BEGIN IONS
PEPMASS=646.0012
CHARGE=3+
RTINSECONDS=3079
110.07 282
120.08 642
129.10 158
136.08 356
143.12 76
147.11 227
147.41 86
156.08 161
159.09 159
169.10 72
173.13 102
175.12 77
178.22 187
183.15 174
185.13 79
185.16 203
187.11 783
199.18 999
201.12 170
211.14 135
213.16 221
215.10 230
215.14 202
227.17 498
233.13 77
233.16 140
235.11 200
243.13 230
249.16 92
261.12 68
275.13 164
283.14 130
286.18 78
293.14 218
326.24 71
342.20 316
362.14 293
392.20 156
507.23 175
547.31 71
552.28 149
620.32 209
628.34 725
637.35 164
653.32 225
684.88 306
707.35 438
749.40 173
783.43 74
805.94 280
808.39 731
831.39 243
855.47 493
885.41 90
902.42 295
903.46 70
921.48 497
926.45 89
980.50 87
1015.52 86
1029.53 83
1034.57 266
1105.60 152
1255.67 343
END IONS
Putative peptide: DVM(+15.99)LENLALLTSLDVHH (confidence 0.99)
Mass error: +2.4 ppm | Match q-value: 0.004 | Precursor neutral mass: 1934.982 Da | Residues the ladder does not order: D1-V2, L4-L7
Peak annotations: imm(H) at 110.07 | y1 at 156.08 | a2 at 187.11 | b2 at 215.10 | y2-H2O at 275.13 | y2 at 293.14 | b3 at 362.14 | y3 at 392.20 | y4 at 507.23 | y5 at 620.32 | y6 at 707.35 | y7 at 808.39 | b7 at 831.39 | b8-NH3 at 885.41 | b8 at 902.42 | y8-H2O at 903.46 | y8 at 921.48 | b9 at 1015.52 | y9 at 1034.57 | y10 at 1105.60

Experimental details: Sample conditions: run type: standard; material: synthetic tryptic peptide pool. Fragment spectra were generated by HCD and measured on Orbitrap Fusion ETD. Material: synthetic peptides.